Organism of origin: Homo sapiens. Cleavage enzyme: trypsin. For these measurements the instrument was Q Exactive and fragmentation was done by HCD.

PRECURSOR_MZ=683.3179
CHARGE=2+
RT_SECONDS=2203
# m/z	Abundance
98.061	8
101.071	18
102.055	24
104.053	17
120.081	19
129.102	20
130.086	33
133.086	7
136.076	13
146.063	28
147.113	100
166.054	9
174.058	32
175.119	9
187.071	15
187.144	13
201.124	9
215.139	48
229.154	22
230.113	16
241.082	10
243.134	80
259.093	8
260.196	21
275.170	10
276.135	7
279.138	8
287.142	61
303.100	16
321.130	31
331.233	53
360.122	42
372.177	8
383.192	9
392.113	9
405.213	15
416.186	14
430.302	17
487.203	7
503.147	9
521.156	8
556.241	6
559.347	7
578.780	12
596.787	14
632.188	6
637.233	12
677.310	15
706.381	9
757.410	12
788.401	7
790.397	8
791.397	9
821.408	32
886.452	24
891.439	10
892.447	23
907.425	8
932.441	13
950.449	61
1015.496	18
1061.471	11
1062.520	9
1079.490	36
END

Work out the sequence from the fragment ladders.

Converting the precursor at m/z 683.3179 (2+) to neutral mass gives 1364.621 Da.

Reading the y ions from the C-terminus, with water plus a proton (19.018) as the start:
y1 147.113: +128.095 = K
y2 260.196: +113.083 = L/I
y3 331.233: +71.037 = A
y4 430.302: +99.069 = V
y5 559.347: +129.045 = E
y6 706.381: +147.034 = M(+15.99)
y7 821.408: +115.027 = D
y8 950.449: +129.041 = E
y9 1079.490: +129.041 = E
Final y -> MH+: 286.14 = a gap, not read here

Here is the b series, read from the N-terminus and starting from a proton (1.007):
b1 174.058: +173.051 = M with the terminal +42.01
b2 287.142: +113.084 = L/I
b3 416.186: +129.044 = E

Peptide match [Acetyl]-MLEEDM[Oxidation]EVAIK; calc. mass 1364.620 Da. Note that the steps do not separate L from I.

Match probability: 99%
Labelled peaks:
ion	m/z
y1	147.113
y2	260.196
y3	331.233
y4	430.302
y5	559.347
y6	706.381
y7	821.408
y8	950.449
y9	1079.490
y10^2+	596.787
b1	174.058
b2	287.142
b3	416.186
y1-H2O	129.102
y1-NH3	130.086
y7-CH4SO	757.410
y8-CH4SO	886.452
y8-H2O	932.441
y9-CH4SO	1015.496
a1	146.063
internal-LE-CO	215.139
internal-EE-H2O	241.082
internal-LE	243.134
internal-EE	259.093
internal-LEE	372.177
internal-EDM[Oxidation]	392.113
internal-LEED	487.203
internal-EEDM[Oxidation]	521.156
E immonium	102.055
M immonium	104.053